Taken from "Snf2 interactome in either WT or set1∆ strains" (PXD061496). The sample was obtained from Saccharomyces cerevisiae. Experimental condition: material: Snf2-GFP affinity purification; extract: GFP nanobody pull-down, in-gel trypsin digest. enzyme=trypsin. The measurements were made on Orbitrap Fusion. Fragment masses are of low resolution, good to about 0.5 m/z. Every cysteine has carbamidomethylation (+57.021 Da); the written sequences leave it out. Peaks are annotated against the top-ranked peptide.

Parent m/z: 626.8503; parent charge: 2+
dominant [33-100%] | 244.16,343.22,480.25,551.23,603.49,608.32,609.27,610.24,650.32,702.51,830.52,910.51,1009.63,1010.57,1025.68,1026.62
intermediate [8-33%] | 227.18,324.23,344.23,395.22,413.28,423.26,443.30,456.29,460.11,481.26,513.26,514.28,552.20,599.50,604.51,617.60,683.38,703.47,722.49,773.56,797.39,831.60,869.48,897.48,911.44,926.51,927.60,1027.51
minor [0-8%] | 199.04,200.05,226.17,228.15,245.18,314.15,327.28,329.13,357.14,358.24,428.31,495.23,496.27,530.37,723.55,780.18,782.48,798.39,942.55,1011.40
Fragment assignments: no ion series assigned
Peptide call: unassigned